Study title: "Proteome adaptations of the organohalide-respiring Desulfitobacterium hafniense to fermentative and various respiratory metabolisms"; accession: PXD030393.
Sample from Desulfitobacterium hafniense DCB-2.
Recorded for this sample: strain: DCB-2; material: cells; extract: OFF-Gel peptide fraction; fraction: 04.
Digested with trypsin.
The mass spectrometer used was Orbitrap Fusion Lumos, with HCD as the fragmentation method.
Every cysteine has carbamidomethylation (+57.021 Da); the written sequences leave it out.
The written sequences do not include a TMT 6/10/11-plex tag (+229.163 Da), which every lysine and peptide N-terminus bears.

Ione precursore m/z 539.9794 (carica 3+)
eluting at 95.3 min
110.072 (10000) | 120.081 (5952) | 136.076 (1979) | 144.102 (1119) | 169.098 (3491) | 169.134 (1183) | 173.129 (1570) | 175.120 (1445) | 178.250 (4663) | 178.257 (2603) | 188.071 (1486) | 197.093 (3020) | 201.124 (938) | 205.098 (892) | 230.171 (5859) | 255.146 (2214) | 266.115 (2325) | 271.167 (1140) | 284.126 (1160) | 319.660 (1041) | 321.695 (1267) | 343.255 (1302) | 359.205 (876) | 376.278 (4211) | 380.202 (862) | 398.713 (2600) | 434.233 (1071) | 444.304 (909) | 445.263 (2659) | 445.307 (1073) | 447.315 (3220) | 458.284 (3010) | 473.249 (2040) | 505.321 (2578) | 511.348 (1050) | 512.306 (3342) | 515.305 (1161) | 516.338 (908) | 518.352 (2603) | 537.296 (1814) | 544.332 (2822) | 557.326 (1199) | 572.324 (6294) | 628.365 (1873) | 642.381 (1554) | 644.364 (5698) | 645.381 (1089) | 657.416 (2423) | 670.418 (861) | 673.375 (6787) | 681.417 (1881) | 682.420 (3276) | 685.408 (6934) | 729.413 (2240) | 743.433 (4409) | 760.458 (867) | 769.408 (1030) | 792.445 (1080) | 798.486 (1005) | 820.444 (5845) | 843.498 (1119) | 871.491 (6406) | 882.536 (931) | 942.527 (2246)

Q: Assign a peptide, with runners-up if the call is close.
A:
#1 TNVEFIIVNSPR (prob. 0.99)

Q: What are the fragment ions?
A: 175.120 = y1, 359.205 = y3, 473.249 = y4, 572.324 = y5, 685.408 = y6, 798.486 = y7, 644.364 = y11^2, 445.263 = b2, 544.332 = b3, 673.375 = b4, 820.444 = b5, 255.146 = y2-NH3, 516.338 = a3, 645.381 = a4, 792.445 = a5, 120.081 = immonium F, 230.171 = cleaved tag

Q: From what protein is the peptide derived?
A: Diaminopimelate epimerase (dapF, B8FSD4), residues 195 to 206.

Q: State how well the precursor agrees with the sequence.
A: Error +4.6 ppm vs. calculated m/z 539.9769.